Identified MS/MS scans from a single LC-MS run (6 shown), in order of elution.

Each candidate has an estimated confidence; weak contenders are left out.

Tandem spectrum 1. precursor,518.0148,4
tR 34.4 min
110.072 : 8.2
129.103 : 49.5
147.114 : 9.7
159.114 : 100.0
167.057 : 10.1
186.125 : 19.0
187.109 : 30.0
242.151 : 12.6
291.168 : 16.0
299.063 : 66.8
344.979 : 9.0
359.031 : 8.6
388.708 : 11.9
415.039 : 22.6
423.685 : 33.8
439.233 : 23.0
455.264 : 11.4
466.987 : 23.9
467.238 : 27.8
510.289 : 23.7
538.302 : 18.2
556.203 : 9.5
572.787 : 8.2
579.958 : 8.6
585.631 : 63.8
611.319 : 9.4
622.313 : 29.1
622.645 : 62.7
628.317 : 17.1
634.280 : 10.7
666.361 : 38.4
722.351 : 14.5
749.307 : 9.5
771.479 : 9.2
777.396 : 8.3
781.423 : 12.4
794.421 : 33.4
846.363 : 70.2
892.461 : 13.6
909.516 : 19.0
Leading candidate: SVQPDRLELGKPDNNDGSK
Est. probability: 90%
Theoretical neutral mass: 2068.0185 Da | Error: +5.6 ppm | Matched intensity: 44% | Protein match: E3 ubiquitin-protein ligase UBR5 (UBR5, O95071) | Protein positions: 73-91 | Species: Homo sapiens
Assigned peaks:
y1-H2O+: 129.103
y1+: 147.114
a2+: 159.114
b2+: 187.109
y3+: 291.168
y8++: 423.685
int PDNND: 556.203
y11++: 572.787
y16+++: 585.631
int PDRLE: 611.319
y17+++: 628.317
y6+: 634.280
y7+: 749.307
y8+: 846.363

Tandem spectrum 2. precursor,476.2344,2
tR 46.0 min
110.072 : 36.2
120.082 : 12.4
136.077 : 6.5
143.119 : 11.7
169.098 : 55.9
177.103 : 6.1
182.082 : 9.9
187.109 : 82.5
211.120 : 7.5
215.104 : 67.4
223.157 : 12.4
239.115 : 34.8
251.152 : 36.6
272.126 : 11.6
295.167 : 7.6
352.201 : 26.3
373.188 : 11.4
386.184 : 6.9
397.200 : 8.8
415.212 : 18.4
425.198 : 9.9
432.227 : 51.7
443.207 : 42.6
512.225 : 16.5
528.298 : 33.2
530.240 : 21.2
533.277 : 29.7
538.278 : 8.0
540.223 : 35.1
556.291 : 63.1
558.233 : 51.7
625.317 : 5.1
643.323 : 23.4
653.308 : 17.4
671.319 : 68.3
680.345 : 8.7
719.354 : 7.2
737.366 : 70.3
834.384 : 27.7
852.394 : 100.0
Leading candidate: VDGFTHLY
Est. probability: 99%
Theoretical neutral mass: 950.4498 Da | Error: +4.7 ppm | Matched intensity: 60% | Protein match: Calreticulin-3 (CALR3, Q96L12) | Protein positions: 165-172 | Species: Homo sapiens
Assigned peaks:
imm. H: 110.072
imm. F: 120.082
imm. Y: 136.077
y1+: 182.082
a2+: 187.109
int TH-CO: 211.120
b2+: 215.104
int HL-CO: 223.157
int TH: 239.115
int HL: 251.152
b3+: 272.126
y2+: 295.167
int THL: 352.201
int FTH: 386.184
y3+: 432.227
int GFTH: 443.207
y4+: 533.277
y5+: 680.345
y6-H2O+: 719.354
y6+: 737.366
y7-H2O+: 834.384
y7+: 852.394

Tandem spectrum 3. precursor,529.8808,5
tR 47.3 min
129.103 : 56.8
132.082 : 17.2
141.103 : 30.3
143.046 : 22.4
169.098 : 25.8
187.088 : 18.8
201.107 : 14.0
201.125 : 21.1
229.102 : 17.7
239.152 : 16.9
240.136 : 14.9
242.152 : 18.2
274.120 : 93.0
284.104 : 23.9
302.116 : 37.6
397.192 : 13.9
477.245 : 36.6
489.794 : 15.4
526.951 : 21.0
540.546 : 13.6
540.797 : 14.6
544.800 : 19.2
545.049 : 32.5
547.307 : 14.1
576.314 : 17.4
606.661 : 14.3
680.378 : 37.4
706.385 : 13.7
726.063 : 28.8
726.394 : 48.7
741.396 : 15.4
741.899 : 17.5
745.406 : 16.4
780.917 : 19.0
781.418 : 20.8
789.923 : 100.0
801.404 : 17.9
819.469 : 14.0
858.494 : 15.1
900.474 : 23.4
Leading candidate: DWPAPMLQKPPYQDGLKPEGIHK
Est. probability: 90%
Theoretical neutral mass: 2644.3472 Da | Error: +7.7 ppm | Matched intensity: 65% | Protein match: Calreticulin-3 (CALR3, Q96L12) | Protein positions: 250-272 | Species: Homo sapiens
Assigned peaks:
y1-H2O+: 129.103
int PA-CO: 141.103
int PA: 169.098
int PM-CO: 201.107
int PM: 229.102
int LQ: 242.152
a2+: 274.120
b2-H2O+: 284.104
b2+: 302.116
int PAPM: 397.192
y9++: 489.794
y14+++: 526.951
y10++: 547.307
y6+: 680.378
y19+++: 726.063
y19+++ M+1: 726.394
y13++: 741.396
y13++ M+1: 741.899
y14-H2O++: 780.917
y14-H2O++ M+1: 781.418
y14++: 789.923

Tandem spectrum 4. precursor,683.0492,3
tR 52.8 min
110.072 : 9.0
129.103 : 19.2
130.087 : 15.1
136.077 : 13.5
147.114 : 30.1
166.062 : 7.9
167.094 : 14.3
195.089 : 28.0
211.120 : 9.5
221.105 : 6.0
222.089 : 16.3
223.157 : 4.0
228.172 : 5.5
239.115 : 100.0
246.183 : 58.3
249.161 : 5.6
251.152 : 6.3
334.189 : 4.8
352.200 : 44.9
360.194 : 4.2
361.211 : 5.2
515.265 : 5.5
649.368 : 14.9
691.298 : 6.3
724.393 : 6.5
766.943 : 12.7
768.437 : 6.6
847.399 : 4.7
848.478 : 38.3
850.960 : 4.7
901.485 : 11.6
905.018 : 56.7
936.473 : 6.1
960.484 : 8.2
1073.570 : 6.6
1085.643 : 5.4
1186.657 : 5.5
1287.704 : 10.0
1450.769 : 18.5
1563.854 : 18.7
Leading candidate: THLYTLILRPDLSYDVK
Est. probability: 99%
Theoretical neutral mass: 2046.1150 Da | Error: +5.3 ppm | Matched intensity: 75% | Protein match: Calreticulin-3 (CALR3, Q96L12) | Protein positions: 169-185 | Species: Homo sapiens
Assigned peaks:
imm. H: 110.072
y1-H2O+: 129.103
y1-NH3+: 130.087
imm. Y: 136.077
y1+: 147.114
a2+: 211.120
b2-H2O+: 221.105
int HL-CO: 223.157
y2-H2O+: 228.172
b2+: 239.115
y2+: 246.183
int HL: 251.152
b3-H2O+: 334.189
b3+: 352.200
y3+: 361.211
b4+: 515.265
y16+++: 649.368
int PDLSYD: 691.298
y6+: 724.393
y13++: 766.943
y14++: 848.478
b15++: 901.485
y15++: 905.018
y8+: 936.473

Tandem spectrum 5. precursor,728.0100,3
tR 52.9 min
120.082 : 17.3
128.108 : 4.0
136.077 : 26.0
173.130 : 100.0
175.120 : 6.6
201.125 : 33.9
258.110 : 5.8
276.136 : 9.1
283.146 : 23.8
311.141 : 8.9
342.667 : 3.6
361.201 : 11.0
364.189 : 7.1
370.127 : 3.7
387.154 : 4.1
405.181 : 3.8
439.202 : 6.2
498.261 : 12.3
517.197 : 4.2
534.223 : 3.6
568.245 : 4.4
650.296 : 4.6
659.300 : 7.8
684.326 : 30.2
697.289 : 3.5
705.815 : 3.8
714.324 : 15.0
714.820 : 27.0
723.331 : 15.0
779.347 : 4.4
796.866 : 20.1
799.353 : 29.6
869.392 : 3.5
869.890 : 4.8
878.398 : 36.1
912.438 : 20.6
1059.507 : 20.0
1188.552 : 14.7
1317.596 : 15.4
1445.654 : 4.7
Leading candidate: [Acetyl]-LATVYFQEEFLDGEHWR
Est. probability: 90%
Theoretical neutral mass: 2181.0167 Da | Error: -3.9 ppm | Matched intensity: 97% | Protein match: Calreticulin-3 (CALR3, Q96L12) | Protein positions: 18-34 | Species: Homo sapiens
Assigned peaks:
imm. F: 120.082
a1+: 128.108
imm. Y: 136.077
int TV-CO: 173.130
y1+: 175.120
int TV: 201.125
int QE: 258.110
int FQ: 276.136
int YF-CO: 283.146
int YF: 311.141
y5++: 342.667
y2+: 361.201
int TVY: 364.189
int QEE: 387.154
int FQE: 405.181
int YFQ: 439.202
y3+: 498.261
int FQEE: 534.223
int YFQE: 568.245
y10-H2O++: 650.296
y10++: 659.300
y5+: 684.326
y11-H2O++: 714.324
y11-NH3++: 714.820
y11++: 723.331
y12++: 796.866
y6+: 799.353
y13-H2O++: 869.392
y13-NH3++: 869.890
y13++: 878.398
y7+: 912.438
y8+: 1059.507
y9+: 1188.552
y10+: 1317.596
y11+: 1445.654

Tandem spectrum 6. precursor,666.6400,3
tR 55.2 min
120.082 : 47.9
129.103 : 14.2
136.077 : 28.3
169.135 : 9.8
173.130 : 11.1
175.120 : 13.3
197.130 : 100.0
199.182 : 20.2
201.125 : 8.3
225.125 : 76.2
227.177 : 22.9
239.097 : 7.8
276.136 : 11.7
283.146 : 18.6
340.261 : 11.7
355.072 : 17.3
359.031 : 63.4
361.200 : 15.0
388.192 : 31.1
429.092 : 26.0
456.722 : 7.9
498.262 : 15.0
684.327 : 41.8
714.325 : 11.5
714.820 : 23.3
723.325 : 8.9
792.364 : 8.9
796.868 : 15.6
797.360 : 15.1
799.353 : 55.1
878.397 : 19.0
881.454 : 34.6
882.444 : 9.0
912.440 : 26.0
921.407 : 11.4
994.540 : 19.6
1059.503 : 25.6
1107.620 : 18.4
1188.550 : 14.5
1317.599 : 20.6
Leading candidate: [Acetyl]-TVYFQEEFLDGEHWR
Est. probability: 99%
Theoretical neutral mass: 1996.8955 Da | Error: +1.3 ppm | Matched intensity: 55% | Protein match: Calreticulin-3 (CALR3, Q96L12) | Protein positions: 20-34 | Species: Homo sapiens
Assigned peaks:
imm. F: 120.082
imm. Y: 136.077
y1+: 175.120
b2-H2O+: 225.125
int FQ: 276.136
y2+: 361.200
b3-H2O+: 388.192
y7++: 456.722
y3+: 498.262
y5+: 684.327
y11-H2O++: 714.325
y11-NH3++: 714.820
y11++: 723.325
b6-H2O+: 792.364
y12++: 796.868
y6+: 799.353
y13++: 878.397
y7+: 912.440
b7-H2O+: 921.407
y8+: 1059.503
y9+: 1188.550
y10+: 1317.599

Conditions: Organism of origin: Homo sapiens. Precursor fragmentation: HCD.